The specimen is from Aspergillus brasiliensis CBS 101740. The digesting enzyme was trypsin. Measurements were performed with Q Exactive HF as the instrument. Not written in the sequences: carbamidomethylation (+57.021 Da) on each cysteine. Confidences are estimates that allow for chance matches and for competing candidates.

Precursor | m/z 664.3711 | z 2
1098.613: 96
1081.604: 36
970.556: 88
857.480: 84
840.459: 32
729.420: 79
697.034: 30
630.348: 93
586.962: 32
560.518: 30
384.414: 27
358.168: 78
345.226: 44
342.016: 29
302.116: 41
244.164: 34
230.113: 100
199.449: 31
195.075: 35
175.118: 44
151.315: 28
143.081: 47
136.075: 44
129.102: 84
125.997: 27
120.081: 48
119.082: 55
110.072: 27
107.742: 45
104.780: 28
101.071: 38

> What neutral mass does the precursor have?
Applying (m/z − 1.00728) × 2 yields 1326.728 Da.

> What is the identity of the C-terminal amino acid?
R = arginine.

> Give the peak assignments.
101.071: imm(Q) | 175.118: y1 | 230.113: b2 | 345.226: y3 | 358.168: b3 | 630.348: y6 | 729.420: y7 | 840.459: y8-NH3 | 857.480: y8 | 970.556: y9 | 1081.604: y10-NH3 | 1098.613: y10

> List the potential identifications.
* TQQLQVAVDAVR (confidence 99%)

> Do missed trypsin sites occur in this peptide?
Count: 0.

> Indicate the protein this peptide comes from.
MICOS complex subunit MIC60 (ASPBRDRAFT_75860, A0A1L9UHW4), residues 459 to 470.